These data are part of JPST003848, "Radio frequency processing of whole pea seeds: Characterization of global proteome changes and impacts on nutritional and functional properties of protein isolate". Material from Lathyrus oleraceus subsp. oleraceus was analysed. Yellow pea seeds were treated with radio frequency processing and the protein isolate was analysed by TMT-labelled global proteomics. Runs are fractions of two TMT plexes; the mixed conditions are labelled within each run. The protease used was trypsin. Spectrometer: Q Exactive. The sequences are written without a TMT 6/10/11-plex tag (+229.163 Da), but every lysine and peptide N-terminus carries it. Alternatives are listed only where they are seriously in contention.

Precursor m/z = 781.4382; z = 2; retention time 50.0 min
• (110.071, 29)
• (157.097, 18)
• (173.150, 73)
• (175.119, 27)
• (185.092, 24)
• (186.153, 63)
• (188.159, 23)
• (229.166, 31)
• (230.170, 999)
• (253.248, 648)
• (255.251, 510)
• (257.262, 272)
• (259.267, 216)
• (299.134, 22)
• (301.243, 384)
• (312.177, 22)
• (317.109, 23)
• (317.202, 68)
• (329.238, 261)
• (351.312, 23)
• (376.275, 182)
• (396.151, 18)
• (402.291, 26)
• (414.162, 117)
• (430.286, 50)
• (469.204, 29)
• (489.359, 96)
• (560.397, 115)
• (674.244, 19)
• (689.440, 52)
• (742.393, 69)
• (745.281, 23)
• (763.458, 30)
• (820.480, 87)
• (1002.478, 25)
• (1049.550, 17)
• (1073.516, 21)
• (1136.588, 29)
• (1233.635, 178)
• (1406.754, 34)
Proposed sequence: VPSNDMEALK, 0.99
PTMs: only the fixed ones; Monoisotopic mass: 1560.8587 Da; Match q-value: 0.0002; Measured neutral mass: 1560.862 Da; Order not shown by the fragments: N4-D5
Matched peaks: 230.170 is tag ion; 299.134 is internal PSN; 301.243 is a1; 317.109 is internal SND; 329.238 is b1; 376.275 is y1; 414.162 is internal PSND; 489.359 is y2; 560.397 is y3; 674.244 is internal PSNDME; 689.440 is y4; 742.393 is b5; 820.480 is y5; 1002.478 is b7; 1049.550 is y7; 1073.516 is b8; 1136.588 is y8; 1233.635 is y9